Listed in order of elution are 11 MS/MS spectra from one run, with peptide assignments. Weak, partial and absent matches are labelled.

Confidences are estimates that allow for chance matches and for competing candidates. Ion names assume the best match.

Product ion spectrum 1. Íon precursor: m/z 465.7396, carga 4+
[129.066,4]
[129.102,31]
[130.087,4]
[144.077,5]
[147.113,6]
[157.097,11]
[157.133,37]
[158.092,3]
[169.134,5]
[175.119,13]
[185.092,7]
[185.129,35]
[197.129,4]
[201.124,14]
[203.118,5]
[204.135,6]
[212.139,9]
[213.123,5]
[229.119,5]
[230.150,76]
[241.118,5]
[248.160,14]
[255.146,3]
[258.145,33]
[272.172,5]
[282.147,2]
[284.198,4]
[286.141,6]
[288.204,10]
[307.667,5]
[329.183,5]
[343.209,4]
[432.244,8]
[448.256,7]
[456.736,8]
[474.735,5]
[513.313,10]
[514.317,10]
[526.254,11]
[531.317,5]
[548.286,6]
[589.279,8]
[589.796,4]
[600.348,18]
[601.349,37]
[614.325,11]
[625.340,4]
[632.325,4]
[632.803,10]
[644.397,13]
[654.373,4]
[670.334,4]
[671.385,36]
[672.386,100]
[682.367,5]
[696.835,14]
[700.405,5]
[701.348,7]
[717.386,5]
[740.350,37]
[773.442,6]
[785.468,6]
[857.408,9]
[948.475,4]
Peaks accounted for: 175.119 -> y1 +R | 288.204 -> y2 +L | 682.367 -> y5 +AH(cam)E | 948.475 -> y7 +HE | 474.735 -> y7(2+) | 589.279 -> y10(2+) +TGA | 632.803 -> y11(2+) +S | 696.835 -> y13(2+) +GA | 740.350 -> y14(2+) +S | 526.254 -> y15(3+) +P | 185.129 -> b2 +AI | 284.198 -> b3 +V | 589.796 -> b13(2+) | 158.092 -> y1-17 | 157.133 -> a2
Call: AIVPSGASTGAHEAH(cam)ELR
How sure: 0.35
Alternative assignments: AIVPSGASTGAH(cam)EAHELR, 0.20; AIVPSGASTGAHEAHE(cam)LR, 0.10; AIVPSGASTGAHE(cam)AHELR, 0.05; another sequence or form, 0.30
The site of the modification is ambiguous.

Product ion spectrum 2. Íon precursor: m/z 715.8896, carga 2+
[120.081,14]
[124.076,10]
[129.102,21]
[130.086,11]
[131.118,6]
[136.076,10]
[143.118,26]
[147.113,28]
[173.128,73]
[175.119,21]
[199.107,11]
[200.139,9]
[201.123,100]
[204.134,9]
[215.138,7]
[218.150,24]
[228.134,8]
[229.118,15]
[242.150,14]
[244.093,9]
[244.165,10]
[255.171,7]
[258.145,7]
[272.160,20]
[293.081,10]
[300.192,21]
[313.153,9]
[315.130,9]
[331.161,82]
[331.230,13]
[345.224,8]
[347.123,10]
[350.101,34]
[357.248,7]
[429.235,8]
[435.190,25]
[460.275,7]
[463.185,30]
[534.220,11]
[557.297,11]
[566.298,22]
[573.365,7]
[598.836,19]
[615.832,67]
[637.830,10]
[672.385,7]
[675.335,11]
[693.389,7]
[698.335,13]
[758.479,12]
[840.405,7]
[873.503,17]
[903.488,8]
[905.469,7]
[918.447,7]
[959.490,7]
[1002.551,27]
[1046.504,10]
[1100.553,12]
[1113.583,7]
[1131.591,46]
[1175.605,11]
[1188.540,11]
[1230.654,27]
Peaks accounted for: 147.113 -> y1 +K | 218.150 -> y2 +A | 331.230 -> y3 +L | 460.275 -> y4 +E | 573.365 -> y5 +L | 758.479 -> y6 +K(cam) | 873.503 -> y7 +D | 1002.551 -> y8 +E | 1131.591 -> y9 +E | 566.298 -> y9(2+) | 1230.654 -> y10 +V | 615.832 -> y10(2+) | 201.123 -> b2 +SL | 300.192 -> b3 +V | 429.235 -> b4 +E | 1100.553 -> b9 | 129.102 -> y1-18 | 130.086 -> y1-17 | 200.139 -> y2-18 | 1113.583 -> y9-18 | 557.297 -> y9-18(2+) | 840.405 -> b7-18 | 173.128 -> a2 | 229.118 -> int(VE)
Call: SLVEEDK(cam)LELAK
How sure: 0.70
Alternative assignments: another sequence or form, 0.30

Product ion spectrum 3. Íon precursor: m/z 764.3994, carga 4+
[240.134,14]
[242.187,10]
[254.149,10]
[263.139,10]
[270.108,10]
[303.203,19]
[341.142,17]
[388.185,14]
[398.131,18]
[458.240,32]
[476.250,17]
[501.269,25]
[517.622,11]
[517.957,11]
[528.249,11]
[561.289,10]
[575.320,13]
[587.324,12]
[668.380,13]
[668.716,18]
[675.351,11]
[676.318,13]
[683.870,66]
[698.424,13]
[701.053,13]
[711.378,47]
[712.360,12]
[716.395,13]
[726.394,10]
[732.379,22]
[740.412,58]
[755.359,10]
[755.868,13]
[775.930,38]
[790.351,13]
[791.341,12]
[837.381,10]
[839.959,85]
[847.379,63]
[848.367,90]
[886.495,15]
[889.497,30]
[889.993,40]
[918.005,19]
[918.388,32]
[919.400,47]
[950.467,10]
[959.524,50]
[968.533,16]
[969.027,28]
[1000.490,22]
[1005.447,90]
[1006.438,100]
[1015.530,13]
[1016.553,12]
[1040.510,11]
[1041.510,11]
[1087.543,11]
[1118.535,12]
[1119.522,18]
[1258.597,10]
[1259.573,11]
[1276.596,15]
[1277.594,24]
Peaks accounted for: 303.203 -> y3 +VGK | 561.289 -> y5 +EE | 676.318 -> y6 +D | 791.341 -> y7 +N(deam) | 848.367 -> y8 +G | 919.400 -> y9 +A | 1006.438 -> y10 +S | 1119.522 -> y11 +I | 1277.594 -> y13 +GT | 242.187 -> b2 +IK | 698.424 -> b6 | 683.870 -> b13(2+) | 740.412 -> b14(2+) +I | 775.930 -> b15(2+) +A | 517.622 -> b15(3+) | 839.959 -> b16(2+) +Q | 889.497 -> b17(2+) +V | 918.005 -> b18(2+) +G | 968.533 -> b19(2+) +T | 1259.573 -> y13-18 | 675.351 -> b13-17(2+) | 959.524 -> b19-18(2+) | 1016.553 -> b20-17(2+) | 517.957 -> b15(3+) M+1 | 889.993 -> b17(2+) M+1 | 969.027 -> b19(2+) M+1
Call: IKEQAKPIADSNAIAQVGTISAGN(deam)DEEVGK
How sure: 0.60
Alternative assignments: IKEQAKPIADSNAIAQVGTISAGNDEEVGK via the M+1 peak, 0.35
Deamidation and a 13C precursor both add about 1 Da.

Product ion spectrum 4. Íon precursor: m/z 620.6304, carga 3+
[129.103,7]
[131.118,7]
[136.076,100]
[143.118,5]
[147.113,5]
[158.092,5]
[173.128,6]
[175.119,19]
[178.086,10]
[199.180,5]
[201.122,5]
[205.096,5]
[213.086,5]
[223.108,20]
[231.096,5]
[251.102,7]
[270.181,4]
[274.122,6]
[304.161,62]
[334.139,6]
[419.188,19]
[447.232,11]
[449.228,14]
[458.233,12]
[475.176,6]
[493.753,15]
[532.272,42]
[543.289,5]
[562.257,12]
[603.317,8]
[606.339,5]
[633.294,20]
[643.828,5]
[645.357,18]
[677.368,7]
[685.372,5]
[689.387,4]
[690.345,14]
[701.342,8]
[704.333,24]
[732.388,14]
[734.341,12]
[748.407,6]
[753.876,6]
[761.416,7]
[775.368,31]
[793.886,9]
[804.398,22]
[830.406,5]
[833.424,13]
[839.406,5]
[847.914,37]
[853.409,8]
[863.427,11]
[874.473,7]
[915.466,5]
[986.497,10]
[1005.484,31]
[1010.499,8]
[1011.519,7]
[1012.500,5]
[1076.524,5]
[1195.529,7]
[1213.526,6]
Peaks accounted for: 175.119 -> y1 +R | 761.416 -> y7 | 643.828 -> y12(2+) | 701.342 -> y13(2+) +N(deam) | 793.886 -> y15(2+) +NA | 274.122 -> b2 +LC(cam) | 158.092 -> y1-17
Call: LC(cam)NAN(deam)GMSHLSTGDLLR
How sure: 0.70
Alternative assignments: another sequence or form, 0.30

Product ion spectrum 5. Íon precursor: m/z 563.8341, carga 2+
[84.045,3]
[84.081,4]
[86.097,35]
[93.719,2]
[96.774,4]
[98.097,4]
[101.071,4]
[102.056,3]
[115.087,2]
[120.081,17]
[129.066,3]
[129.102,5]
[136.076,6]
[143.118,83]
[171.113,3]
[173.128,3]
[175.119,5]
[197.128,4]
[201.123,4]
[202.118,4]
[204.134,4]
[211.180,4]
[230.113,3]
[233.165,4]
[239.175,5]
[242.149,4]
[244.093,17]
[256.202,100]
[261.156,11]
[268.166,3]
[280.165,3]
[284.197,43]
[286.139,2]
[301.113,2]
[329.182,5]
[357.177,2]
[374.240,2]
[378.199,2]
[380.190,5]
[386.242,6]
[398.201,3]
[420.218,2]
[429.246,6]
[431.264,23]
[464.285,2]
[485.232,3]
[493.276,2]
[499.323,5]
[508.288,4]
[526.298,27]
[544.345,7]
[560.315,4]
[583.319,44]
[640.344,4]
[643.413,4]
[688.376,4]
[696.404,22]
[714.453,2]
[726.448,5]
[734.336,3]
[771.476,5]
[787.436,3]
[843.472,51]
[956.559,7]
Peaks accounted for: 204.134 -> y2 +GK | 429.246 -> y5 +PGA | 526.298 -> y6 +P | 583.319 -> y7 +G | 696.404 -> y8 +L | 843.472 -> y9 +F | 956.559 -> y10 +L | 171.113 -> b1 +(cam)-L | 284.197 -> b2 +L | 431.264 -> b3 +F | 544.345 -> b4 +L | 129.102 -> y1-18 | 143.118 -> a1 | 256.202 -> a2 | 101.071 -> int(GA-28) | 129.066 -> int(GA) | 268.166 -> int(LGP) | 380.190 -> int(PPGAG) | 84.081 -> Imm-K-17 | 86.097 -> Imm-L/I | 120.081 -> Imm-F
Call: (cam)-LLFLGPPGAGK
How sure: 0.85
Alternative assignments: another sequence or form, 0.15
Error: -0.9 ppm
Share of listed intensity explained: 74%
Backbone bonds with an ion: 7 of 10
Stretches of unproven order: P7-A9, G10-K11

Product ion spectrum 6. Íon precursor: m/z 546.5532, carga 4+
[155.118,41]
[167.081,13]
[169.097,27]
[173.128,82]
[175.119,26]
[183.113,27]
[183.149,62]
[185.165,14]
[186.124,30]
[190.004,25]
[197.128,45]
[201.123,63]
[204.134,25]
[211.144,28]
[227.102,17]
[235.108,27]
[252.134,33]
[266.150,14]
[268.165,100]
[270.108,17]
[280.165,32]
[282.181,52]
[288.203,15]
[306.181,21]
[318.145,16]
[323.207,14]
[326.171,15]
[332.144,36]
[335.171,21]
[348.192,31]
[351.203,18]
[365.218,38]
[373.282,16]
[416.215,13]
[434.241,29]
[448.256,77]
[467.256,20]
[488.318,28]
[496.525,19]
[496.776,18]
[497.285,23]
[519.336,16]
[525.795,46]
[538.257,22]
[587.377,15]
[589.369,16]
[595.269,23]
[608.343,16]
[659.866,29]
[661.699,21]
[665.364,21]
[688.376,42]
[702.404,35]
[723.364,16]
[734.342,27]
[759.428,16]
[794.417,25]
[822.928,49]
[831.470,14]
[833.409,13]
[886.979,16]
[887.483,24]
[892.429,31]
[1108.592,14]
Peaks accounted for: 373.282 -> y3 +LLK | 587.377 -> y5 +VD | 702.404 -> y6 +D | 497.285 -> y8(2+) +YK | 1108.592 -> y9 +D | 659.866 -> y11(2+) +PI | 822.928 -> y14(2+) +PGD(cam) | 886.979 -> y15(2+) +K | 661.699 -> y17(3+) +PI | 496.525 -> y17(4+) | 201.123 -> b2 +LS | 183.113 -> b2-18 | 280.165 -> b3-18 | 173.128 -> a2 | 326.171 -> int(PID) | 665.364 -> int(PIKPGD(cam)) | 496.776 -> y17(4+) M+1 | 887.483 -> y15(2+) M+1
Call: LSPIKPGD(cam)PIDYKDVDLLK
How sure: 0.15
Alternative assignments: LSPIK(cam)PGDPIDYKDVDLLK, 0.10; another sequence or form, 0.75
The site of the modification is ambiguous.

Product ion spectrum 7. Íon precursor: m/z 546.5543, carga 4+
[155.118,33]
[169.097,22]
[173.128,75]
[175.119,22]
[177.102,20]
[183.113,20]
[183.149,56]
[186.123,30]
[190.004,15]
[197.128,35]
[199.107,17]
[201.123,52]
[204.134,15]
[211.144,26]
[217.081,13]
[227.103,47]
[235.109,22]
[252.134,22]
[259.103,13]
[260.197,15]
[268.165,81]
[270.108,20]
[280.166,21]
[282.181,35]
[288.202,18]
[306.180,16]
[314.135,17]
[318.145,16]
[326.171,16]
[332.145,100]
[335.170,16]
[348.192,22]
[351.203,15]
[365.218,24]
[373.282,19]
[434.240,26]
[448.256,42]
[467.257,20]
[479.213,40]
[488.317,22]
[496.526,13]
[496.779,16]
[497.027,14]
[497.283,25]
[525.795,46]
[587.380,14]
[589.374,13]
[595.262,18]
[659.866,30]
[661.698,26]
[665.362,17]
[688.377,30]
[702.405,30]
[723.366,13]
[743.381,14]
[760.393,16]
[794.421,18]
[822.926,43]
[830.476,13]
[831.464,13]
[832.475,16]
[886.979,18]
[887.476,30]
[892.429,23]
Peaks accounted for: 260.197 -> y2 +LK | 373.282 -> y3 +L | 587.380 -> y5 +VD | 702.405 -> y6 +D | 525.795 -> y8(2+) +YK(cam) | 688.377 -> y11(2+) +PID | 822.926 -> y14(2+) +PGD | 886.979 -> y15(2+) +K | 661.698 -> y17(3+) +PI | 496.526 -> y17(4+) | 201.123 -> b2 +LS | 183.113 -> b2-18 | 280.166 -> b3-18 | 173.128 -> a2 | 270.108 -> int(PGD) | 326.171 -> int(DPI) | 496.779 -> y17(4+) M+1 | 497.027 -> y17(4+) M+2 | 887.476 -> y15(2+) M+1
Call: LSPIKPGDPIDYK(cam)DVDLLK
How sure: 0.35
Alternative assignments: LSPIKPGD(cam)PIDYKDVDLLK, 0.15; LSPIKPGDPID(cam)YKDVDLLK, 0.15; LSPIK(cam)PGDPIDYKDVDLLK, 0.10; another sequence or form, 0.25
The site of the modification is ambiguous.

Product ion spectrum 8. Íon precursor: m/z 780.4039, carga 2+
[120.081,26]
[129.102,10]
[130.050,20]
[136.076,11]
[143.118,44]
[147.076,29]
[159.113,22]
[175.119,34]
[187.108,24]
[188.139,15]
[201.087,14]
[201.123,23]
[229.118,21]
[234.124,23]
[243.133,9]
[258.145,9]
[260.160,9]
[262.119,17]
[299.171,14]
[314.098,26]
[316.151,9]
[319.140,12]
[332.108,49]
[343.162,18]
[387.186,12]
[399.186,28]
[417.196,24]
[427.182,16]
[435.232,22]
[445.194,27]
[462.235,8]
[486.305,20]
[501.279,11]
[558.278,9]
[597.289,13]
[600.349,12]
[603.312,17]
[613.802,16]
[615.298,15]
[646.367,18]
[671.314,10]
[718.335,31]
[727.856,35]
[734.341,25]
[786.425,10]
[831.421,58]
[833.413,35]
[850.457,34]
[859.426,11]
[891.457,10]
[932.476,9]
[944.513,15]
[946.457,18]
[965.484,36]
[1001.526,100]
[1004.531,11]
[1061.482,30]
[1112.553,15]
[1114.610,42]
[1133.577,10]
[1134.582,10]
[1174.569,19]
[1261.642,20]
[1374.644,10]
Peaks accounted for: 175.119 -> y1 +R | 435.232 -> y3 +PY | 891.457 -> y7 | 1004.531 -> y8 +L | 1133.577 -> y9 +E | 1261.642 -> y10 +Q | 299.171 -> b2 +(cam)-LQ | 143.118 -> a1 | 136.076 -> Imm-Y | 1134.582 -> y9 M+1
Call: (cam)-LQQELDDLLPYR
How sure: 0.35
Alternative assignments: another sequence or form, 0.65

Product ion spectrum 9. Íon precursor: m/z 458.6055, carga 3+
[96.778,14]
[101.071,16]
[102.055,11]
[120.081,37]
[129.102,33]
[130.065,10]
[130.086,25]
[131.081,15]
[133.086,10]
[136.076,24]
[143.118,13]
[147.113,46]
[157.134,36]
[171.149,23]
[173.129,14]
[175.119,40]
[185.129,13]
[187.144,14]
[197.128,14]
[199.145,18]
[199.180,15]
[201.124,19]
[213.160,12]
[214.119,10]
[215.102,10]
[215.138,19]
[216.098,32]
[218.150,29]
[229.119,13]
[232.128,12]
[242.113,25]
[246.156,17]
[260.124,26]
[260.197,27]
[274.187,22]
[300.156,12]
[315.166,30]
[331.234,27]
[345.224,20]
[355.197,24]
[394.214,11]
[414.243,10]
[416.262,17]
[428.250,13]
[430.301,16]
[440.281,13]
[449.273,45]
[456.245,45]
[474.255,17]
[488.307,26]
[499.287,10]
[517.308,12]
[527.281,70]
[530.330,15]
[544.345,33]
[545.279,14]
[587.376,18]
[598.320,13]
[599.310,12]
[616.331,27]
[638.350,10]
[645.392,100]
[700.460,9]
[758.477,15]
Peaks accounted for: 147.113 -> y1 +K | 218.150 -> y2 +A | 331.234 -> y3 +L | 430.301 -> y4 +V | 544.345 -> y5 +N | 645.392 -> y6 +T | 758.477 -> y7 +I | 260.124 -> b2 +(cam)-TT | 474.255 -> b4 +LT | 616.331 -> b6 +AA | 129.102 -> y1-18 | 130.086 -> y1-17 | 201.124 -> y2-17 | 242.113 -> b2-18 | 355.197 -> b3-18 | 456.245 -> b4-18 | 527.281 -> b5-18 | 598.320 -> b6-18 | 131.081 -> a1 | 232.128 -> a2 | 157.134 -> int(AI-28) | 185.129 -> int(AI) | 187.144 -> int(TL-28) | 197.128 -> int(TL-18) | 213.160 -> int(VL) | 214.119 -> int(NV) | 215.138 -> int(TL) | 216.098 -> int(TN) | 315.166 -> int(TNV) | 428.250 -> int(ITNV)
Call: (cam)-TTLTAAITNVLAK
How sure: 0.70
Alternative assignments: another sequence or form, 0.30

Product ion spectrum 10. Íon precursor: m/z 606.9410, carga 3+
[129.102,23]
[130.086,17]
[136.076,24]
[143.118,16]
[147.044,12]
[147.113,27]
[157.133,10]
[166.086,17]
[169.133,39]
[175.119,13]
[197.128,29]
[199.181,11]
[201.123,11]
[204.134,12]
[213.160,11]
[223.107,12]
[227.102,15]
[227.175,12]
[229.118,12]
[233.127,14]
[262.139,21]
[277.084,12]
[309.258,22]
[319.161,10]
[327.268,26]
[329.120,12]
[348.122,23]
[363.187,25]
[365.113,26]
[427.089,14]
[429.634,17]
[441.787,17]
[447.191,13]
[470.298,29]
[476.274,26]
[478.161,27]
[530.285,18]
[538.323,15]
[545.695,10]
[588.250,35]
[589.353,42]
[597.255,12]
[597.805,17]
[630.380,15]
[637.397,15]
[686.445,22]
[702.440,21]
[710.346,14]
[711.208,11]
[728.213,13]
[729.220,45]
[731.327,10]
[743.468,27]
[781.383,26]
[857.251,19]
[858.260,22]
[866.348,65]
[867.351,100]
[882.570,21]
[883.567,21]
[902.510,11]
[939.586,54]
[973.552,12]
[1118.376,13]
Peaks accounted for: 147.113 -> y1 +K | 262.139 -> y2 +D | 363.187 -> y3 +T | 476.274 -> y4 +L | 589.353 -> y5 +L | 702.440 -> y6 +I | 277.084 -> b2 +M(ox)E | 348.122 -> b3 +A | 447.191 -> b4 +V | 728.213 -> b6 +LD(fe) | 857.251 -> b7 +E | 129.102 -> y1-18 | 130.086 -> y1-17 | 136.076 -> Imm-Y
Call: M(ox)EAVLDEPYILLTDK and an iron(III) ion in place of three protons (+52.911 Da), position not fixed by the fragments
How sure: 0.90

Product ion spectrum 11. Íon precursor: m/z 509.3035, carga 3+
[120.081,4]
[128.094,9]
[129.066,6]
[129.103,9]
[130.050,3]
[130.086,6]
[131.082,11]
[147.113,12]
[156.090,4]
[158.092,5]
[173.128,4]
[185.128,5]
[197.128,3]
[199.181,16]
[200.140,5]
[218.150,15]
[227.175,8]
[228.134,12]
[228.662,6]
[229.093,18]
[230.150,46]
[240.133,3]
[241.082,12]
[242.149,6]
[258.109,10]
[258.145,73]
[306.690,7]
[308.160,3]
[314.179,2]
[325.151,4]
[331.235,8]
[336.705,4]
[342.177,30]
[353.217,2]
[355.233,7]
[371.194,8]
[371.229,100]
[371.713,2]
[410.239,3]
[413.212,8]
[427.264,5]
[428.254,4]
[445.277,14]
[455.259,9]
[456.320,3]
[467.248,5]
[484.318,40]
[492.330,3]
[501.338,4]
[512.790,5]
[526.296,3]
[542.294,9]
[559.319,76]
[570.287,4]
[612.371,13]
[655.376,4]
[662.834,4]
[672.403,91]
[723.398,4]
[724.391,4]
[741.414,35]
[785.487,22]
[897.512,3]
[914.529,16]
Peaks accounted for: 147.113 -> y1 +K | 218.150 -> y2 +A | 331.235 -> y3 +I | 445.277 -> y4 +N | 559.319 -> y5 +N | 672.403 -> y6 +I | 336.705 -> y6(2+) | 785.487 -> y7 +L | 914.529 -> y8 +E | 258.145 -> b2 +(cam)-TV | 371.229 -> b3 +L | 612.371 -> b5 +IQ | 741.414 -> b6 +E | 129.103 -> y1-18 | 130.086 -> y1-17 | 200.140 -> y2-18 | 427.264 -> y4-18 | 428.254 -> y4-17 | 542.294 -> y5-17 | 655.376 -> y6-17 | 897.512 -> y8-17 | 512.790 -> y9-18(2+) | 240.133 -> b2-18 | 353.217 -> b3-18 | 723.398 -> b6-18 | 724.391 -> b6-17 | 131.082 -> a1 | 230.150 -> a2 | 185.128 -> int(IA) | 199.181 -> int(LI-28) | 227.175 -> int(LI) | 228.134 -> int(IN) | 229.093 -> int(NN) | 242.149 -> int(IQ) | 258.109 -> int(QE) | 342.177 -> int(INN) | 355.233 -> int(LIQ) | 371.194 -> int(IQE) | 413.212 -> int(NNIA) | 455.259 -> int(LINN)
Call: (cam)-TVLIQELINNIAK
How sure: 0.75
Alternative assignments: another sequence or form, 0.25

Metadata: Conditions of this sample: organism: Synechococcus; treatment: cyanophage infection. The protease here was trypsin. Setup: Q Exactive, HCD.